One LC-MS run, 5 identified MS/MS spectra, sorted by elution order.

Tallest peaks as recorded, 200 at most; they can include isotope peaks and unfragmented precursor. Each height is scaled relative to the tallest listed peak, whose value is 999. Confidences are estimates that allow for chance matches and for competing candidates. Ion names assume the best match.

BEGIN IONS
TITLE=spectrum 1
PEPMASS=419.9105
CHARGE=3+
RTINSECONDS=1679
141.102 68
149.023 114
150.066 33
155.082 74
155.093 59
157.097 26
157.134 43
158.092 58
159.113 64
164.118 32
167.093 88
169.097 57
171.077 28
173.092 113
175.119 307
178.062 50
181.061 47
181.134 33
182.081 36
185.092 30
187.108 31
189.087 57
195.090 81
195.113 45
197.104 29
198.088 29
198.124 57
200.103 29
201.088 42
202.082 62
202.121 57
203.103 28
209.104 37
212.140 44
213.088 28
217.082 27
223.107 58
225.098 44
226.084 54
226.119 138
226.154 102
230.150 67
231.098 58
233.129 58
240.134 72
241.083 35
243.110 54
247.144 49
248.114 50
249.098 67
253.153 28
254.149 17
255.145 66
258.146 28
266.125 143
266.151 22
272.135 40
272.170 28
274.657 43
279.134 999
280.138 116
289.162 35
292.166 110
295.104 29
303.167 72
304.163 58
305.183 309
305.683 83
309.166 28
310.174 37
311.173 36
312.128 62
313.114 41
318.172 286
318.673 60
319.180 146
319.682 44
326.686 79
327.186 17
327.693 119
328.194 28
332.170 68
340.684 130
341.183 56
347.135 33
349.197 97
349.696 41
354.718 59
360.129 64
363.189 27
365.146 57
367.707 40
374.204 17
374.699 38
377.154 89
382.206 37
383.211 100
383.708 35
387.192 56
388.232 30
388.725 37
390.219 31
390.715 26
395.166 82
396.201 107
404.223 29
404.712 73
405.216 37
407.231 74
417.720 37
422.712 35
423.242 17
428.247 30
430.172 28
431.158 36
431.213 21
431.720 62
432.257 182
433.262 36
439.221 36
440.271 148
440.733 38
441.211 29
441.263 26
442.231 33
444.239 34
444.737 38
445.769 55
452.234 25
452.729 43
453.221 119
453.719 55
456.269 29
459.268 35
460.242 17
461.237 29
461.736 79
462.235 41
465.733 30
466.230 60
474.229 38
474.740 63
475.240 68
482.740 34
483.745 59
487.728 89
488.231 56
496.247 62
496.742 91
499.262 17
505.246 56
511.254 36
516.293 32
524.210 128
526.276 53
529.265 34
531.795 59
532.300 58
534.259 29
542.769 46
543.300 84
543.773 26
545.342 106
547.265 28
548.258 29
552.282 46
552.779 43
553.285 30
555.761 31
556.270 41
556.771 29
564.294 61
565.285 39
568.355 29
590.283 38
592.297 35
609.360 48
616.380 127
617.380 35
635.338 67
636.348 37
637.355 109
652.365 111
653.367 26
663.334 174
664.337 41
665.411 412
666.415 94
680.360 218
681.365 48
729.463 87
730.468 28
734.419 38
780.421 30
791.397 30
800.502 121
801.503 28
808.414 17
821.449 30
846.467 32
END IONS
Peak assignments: 175.119 = y1 +R, 304.163 = y2 +E, 432.257 = y3 +K, 545.342 = y4 +I, 616.380 = y5 +A, 729.463 = y6 +L, 800.502 = y7 +A, 201.088 = b2 +AE, 529.265 = b5 +EKA, 158.092 = y1-NH3, 511.254 = b5-H2O, 173.092 = a2, 433.262 = y3 13C, 617.380 = y5 13C, 730.468 = y6 13C, 801.503 = y7 13C
Proposed peptide: AEEKALAIKER (confidence 0.90)
Chemical formula: C54H96N16O18; Theoretical neutral mass: 1256.7089 Da; Precursor mass error: +0.7 ppm; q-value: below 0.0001; From protein: Neprilysin (MME, F7B8E7)

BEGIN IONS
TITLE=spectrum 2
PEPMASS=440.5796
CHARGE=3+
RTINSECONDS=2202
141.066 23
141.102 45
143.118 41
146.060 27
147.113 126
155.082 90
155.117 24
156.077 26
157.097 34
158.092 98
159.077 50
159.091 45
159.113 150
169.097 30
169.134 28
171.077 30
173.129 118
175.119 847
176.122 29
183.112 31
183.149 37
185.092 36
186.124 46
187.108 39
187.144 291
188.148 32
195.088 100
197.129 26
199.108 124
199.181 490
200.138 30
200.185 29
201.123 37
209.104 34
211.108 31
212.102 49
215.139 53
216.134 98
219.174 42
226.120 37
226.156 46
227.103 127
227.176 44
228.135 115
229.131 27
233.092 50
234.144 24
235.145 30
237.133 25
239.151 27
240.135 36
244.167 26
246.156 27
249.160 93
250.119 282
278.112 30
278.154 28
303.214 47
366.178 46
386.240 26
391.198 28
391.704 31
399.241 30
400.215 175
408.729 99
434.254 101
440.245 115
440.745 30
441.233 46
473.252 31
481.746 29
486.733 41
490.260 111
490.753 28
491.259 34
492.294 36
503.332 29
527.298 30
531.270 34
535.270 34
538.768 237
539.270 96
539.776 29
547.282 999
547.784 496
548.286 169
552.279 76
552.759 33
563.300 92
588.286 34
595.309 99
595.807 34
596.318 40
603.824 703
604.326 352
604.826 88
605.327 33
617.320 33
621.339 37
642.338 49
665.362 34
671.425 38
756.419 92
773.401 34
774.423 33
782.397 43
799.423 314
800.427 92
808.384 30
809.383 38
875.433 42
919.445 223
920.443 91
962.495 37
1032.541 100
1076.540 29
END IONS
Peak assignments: 175.119 = y1 +R, 303.214 = y2 +K, 434.254 = y3 +M, 563.300 = y4 +E, 408.729 = y6^2+ +PR, 490.260 = y7^2+ +Y, 547.282 = y8^2+ +N, 603.824 = y9^2+ +I, 227.176 = b2 +II, 158.092 = y1-NH3, 799.423 = y6-NH3, 400.215 = y6-NH3^2+, 962.495 = y7-NH3, 481.746 = y7-NH3^2+, 1076.540 = y8-NH3, 538.768 = y8-NH3^2+, 595.309 = y9-NH3^2+, 199.181 = a2, 200.138 = internal-IN-CO, 228.135 = internal-IN, 250.119 = internal-NY-CO, 278.112 = internal-NY, 391.198 = internal-INY, 531.270 = internal-NYPR, 642.338 = internal-PREMK, 176.122 = y1 13C, 200.185 = a2 13C, 539.270 = y8-NH3^2+ 13C, 539.776 = y8-NH3^2+ 13C2, 547.784 = y8^2+ 13C, 548.286 = y8^2+ 13C2, 595.807 = y9-NH3^2+ 13C, 604.326 = y9^2+ 13C, 604.826 = y9^2+ 13C2, 605.327 = y9^2+ 13C3, 800.427 = y6-NH3 13C
Proposed peptide: IINYPREMKR (confidence 0.99)
Chemical formula: C58H98N18O15S; Theoretical neutral mass: 1318.7180 Da; Precursor mass error: -0.8 ppm; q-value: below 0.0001; From protein: Matrix metallopeptidase 26 (MMP26, A0A3Q2I1S9)

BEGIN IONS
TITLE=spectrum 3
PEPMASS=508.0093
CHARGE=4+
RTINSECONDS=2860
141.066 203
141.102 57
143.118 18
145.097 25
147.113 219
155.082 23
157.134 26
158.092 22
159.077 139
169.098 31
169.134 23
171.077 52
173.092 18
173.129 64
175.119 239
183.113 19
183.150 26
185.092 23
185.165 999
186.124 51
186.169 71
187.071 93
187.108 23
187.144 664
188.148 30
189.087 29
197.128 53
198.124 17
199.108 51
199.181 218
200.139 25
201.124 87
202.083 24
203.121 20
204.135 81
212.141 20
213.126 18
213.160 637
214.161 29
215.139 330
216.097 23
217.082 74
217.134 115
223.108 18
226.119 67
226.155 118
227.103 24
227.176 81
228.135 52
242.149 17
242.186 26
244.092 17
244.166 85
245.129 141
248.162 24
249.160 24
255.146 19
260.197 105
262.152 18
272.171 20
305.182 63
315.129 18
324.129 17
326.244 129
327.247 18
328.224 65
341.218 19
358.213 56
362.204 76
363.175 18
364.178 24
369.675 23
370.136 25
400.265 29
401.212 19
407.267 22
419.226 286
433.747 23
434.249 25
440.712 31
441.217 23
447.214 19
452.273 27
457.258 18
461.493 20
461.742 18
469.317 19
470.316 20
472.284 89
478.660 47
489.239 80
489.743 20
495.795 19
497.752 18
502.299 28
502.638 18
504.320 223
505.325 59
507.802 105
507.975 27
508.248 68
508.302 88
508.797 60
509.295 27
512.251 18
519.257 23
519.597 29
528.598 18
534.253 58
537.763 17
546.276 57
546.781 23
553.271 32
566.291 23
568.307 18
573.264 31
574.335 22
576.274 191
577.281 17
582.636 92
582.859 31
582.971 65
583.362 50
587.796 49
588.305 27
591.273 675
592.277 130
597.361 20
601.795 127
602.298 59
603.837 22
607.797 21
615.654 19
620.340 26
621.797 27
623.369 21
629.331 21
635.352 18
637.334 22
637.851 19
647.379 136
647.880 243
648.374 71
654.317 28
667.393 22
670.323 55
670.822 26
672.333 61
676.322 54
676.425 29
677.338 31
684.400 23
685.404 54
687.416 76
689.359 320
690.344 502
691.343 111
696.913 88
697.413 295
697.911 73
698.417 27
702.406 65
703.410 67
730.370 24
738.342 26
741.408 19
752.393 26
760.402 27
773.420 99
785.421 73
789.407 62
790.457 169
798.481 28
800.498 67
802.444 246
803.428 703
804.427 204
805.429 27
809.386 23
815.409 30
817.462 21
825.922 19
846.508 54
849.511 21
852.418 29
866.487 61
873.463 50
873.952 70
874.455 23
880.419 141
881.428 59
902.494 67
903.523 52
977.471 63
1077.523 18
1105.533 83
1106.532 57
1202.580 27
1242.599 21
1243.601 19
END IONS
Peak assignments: 147.113 = y1 +K, 260.197 = y2 +L, 407.267 = y3 +F, 204.135 = y3^2+, 504.320 = y4 +P, 866.487 = y7 +PQH, 433.747 = y7^2+, 760.402 = y13^2+, 873.463 = y15^2+ +PE, 582.636 = y15^3+, 461.493 = y16^4+ +P, 187.071 = b2 +AD, 242.186 = y2-H2O, 573.264 = b11-H2O^2+, 621.797 = b12-H2O^2+, 159.077 = a2, 434.249 = y7^2+ 13C, 461.742 = y16^4+ 13C, 505.325 = y4 13C, 582.971 = y15^3+ 13C
Proposed peptide: ADPPEERPEAAPQHPFLK (confidence 0.90)
Chemical formula: C91H137N25O28; Theoretical neutral mass: 2028.0065 Da; Precursor mass error: +0.8 ppm; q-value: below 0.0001; From protein: SH3 and PX domain-containing protein 2B (SH3PXD2B, A0A9L0TJR0)

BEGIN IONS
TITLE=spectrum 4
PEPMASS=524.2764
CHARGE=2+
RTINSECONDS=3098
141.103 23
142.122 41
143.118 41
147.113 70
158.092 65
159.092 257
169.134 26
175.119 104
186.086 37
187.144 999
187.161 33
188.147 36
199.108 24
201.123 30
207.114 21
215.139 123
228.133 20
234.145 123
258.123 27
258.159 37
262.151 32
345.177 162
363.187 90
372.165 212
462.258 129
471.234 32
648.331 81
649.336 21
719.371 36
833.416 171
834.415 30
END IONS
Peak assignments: 147.113 = y1 +K, 234.145 = y2 +S, 363.187 = y3 +E, 462.258 = y4 +V, 648.331 = y5 +W, 719.371 = y6 +A, 833.416 = y7 +N, 215.139 = b2 +TI, 345.177 = y3-H2O, 187.144 = a2, 158.092 = internal-NA-CO, 186.086 = internal-NA, 228.133 = internal-IN, 258.123 = internal-AW, 372.165 = internal-NAW, 471.234 = internal-NAWV, 159.092 = imm(W), 188.147 = a2 13C, 649.336 = y5 13C, 834.415 = y7 13C
Proposed peptide: TINAWVESK (confidence 0.99)
Chemical formula: C47H74N12O15; Theoretical neutral mass: 1046.5397 Da; Precursor mass error: -1.3 ppm; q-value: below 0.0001; From protein: Serpin B7 (SERPINB11, F6YAV2)

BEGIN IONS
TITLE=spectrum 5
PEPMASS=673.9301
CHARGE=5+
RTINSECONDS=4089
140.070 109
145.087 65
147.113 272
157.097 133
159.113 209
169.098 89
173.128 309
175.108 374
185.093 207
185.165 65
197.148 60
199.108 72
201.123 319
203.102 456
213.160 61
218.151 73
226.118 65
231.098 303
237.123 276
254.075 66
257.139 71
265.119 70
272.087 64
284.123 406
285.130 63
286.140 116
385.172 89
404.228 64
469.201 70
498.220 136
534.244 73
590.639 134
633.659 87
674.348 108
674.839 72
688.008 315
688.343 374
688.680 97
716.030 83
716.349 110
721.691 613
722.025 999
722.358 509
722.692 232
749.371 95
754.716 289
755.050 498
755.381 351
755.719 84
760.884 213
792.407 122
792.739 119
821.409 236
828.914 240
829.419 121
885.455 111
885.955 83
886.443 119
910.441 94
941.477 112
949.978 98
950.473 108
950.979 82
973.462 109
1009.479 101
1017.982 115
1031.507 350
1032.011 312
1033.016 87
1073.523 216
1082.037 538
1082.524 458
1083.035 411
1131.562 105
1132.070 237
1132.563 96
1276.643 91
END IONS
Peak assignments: 147.113 = y1 +K, 218.151 = y2 +A, 404.228 = y7^2+, 1276.643 = y11, 828.914 = y14^2+ +HSR, 885.455 = y15^2+ +L, 590.639 = y15^3+, 949.978 = y16^2+ +E, 633.659 = y16^3+, 1031.507 = y17^2+ +Y, 688.008 = y17^3+, 1082.037 = y18^2+ +T, 721.691 = y18^3+, 1131.562 = y19^2+ +V, 754.716 = y19^3+, 792.407 = y20^3+ +L, 821.409 = y21^3+ +S, 203.102 = b2 +TT, 534.244 = b5 +TET, 201.123 = y2-NH3, 941.477 = y16-NH3^2+, 1073.523 = y18-NH3^2+, 185.093 = b2-H2O, 286.140 = b3-H2O, 175.108 = a2, 169.098 = internal-PA, 185.165 = internal-LV-CO, 199.108 = internal-TP, 213.160 = internal-LV, 231.098 = internal-TE, 237.123 = internal-TY-CO, 265.119 = internal-TY, 284.123 = internal-PAD, 385.172 = internal-TPAD, 285.130 = internal-PAD 13C, 688.343 = y17^3+ 13C, 688.680 = y17^3+ 13C2, 722.025 = y18^3+ 13C, 722.358 = y18^3+ 13C2, 722.692 = y18^3+ 13C3, 755.050 = y19^3+ 13C, 755.381 = y19^3+ 13C2, 755.719 = y19^3+ 13C3, 792.739 = y20^3+ 13C, 829.419 = y14^2+ 13C, 885.955 = y15^2+ 13C, 950.473 = y16^2+ 13C, 950.979 = y16^2+ 13C2, 1032.011 = y17^2+ 13C, 1132.070 = y19^2+ 13C, 1132.563 = y19^2+ 13C2
Proposed peptide: TTTETPADSSLVTYELHSRPEQDRFSQAAK (confidence 0.90)
Chemical formula: C143H225N41O53; Theoretical neutral mass: 3364.6171 Da; Precursor mass error: -0.9 ppm; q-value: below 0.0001

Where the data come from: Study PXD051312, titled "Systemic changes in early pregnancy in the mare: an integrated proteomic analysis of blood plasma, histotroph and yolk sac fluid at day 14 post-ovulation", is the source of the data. The sample material stems from Equus caballus. The study examines systemic proteome changes in early equine pregnancy by comparing blood plasma from pregnant and non-pregnant Thoroughbred mares at day 14 after ovulation. Plasma results were aligned with proteomes of uterine fluid (histotroph) and conceptus yolk sac fluid from 14-day pregnant mares. Digestion was done with trypsin. Fragmentation: HCD.